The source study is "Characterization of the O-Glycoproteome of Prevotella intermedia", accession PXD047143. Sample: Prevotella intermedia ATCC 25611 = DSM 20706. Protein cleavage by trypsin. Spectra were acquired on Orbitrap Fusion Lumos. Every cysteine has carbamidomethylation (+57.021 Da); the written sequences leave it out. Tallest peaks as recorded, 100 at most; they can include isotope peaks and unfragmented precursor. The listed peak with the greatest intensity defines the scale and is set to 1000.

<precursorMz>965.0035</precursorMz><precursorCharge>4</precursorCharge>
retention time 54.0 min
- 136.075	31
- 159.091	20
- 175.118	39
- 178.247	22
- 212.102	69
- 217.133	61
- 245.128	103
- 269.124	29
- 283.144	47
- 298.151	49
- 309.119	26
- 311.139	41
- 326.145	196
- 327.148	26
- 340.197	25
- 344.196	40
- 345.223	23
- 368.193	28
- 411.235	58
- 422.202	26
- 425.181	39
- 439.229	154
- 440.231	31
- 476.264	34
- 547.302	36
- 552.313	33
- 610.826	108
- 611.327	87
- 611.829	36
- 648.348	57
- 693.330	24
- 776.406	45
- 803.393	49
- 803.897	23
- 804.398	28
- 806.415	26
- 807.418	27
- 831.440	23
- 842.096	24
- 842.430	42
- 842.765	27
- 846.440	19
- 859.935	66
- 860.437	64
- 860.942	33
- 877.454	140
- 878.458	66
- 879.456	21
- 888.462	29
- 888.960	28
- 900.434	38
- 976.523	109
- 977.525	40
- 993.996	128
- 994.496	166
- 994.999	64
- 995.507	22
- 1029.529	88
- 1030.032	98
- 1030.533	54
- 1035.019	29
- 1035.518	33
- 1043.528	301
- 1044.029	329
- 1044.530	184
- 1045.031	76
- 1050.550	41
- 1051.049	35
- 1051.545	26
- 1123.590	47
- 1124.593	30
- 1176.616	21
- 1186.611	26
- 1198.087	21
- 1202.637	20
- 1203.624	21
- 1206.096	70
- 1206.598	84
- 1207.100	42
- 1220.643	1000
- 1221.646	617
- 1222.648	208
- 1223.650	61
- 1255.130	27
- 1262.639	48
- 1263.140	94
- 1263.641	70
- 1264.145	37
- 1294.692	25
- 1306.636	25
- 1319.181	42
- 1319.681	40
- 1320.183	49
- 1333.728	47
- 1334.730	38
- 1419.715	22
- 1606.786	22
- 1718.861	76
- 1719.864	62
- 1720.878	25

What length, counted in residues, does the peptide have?
Its length is 36 residues.

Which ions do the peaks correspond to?
Y immonium = 136.075, y1 = 175.118, internal NP = 212.102, internal PF-CO = 217.133, internal PF = 245.128, internal PNG = 269.124, a2 = 283.144, b2 = 311.139, internal PNN = 326.145, internal PNN 13C = 327.148, internal PFV = 344.196, y3 = 345.223, internal PNGV = 368.193, b3 = 425.181, y8++ = 439.229, y4 = 476.264, y5 = 547.302, internal PNNLI = 552.313, y11++ = 610.826, y11++ 13C = 611.327, y11++ 13C2 = 611.829, y6 = 648.348, y7 = 776.406, b15++ = 803.393, b15++ 13C = 803.897, b15++ 13C2 = 804.398, b24+++ = 842.096, b24+++ 13C = 842.430, b24+++ 13C2 = 842.765, b16++ = 859.935, b16++ 13C = 860.437, b16++ 13C2 = 860.942, y8 = 877.454, y8 13C = 878.458, y8 13C2 = 879.456, b8 = 900.434, y9 = 976.523, y9 13C = 977.525, b19++ = 993.996, b19++ 13C = 994.496, b19++ 13C2 = 994.999, b19++ 13C3 = 995.507, b20-NH3++ = 1035.019, b20-NH3++ 13C = 1035.518, b20++ = 1043.528, b20++ 13C = 1044.029, b20++ 13C2 = 1044.530, b20++ 13C3 = 1045.031, y10 = 1123.590, y10 13C = 1124.593, y11-H2O = 1202.637, y11-NH3 = 1203.624, b23++ = 1206.096, b23++ 13C = 1206.598, b23++ 13C2 = 1207.100, y11 = 1220.643, y11 13C = 1221.646, y11 13C2 = 1222.648, y11 13C3 = 1223.650, b24++ = 1262.639, b24++ 13C = 1263.140, b24++ 13C2 = 1263.641, b24++ 13C3 = 1264.145, b12 = 1306.636, b25++ = 1319.181, b25++ 13C = 1319.681, b25++ 13C2 = 1320.183, y12 = 1333.728, y12 13C = 1334.730, b13 = 1419.715, b16 = 1718.861, b16 13C = 1719.864, b16 13C2 = 1720.878

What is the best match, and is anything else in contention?
YFNPIGAHPTAHIGELPNGVPNNLIPFVTQTAMGIR
Probability correct: 99%

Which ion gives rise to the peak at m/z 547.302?
It is y5 at m/z 547.302: the last 5 residues (AMGIR), charge 1+.

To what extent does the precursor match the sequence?
Calculation gives m/z 965.0043, hence an error of -0.9 ppm.

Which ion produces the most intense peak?
The m/z 1220.643 peak is y11, meaning the last 11 residues (PFVTQTAMGIR), charge 1+.

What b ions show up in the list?
b2, b3, b8, b12, b13, b15, b16, b19, b20, b23, b24 and b25.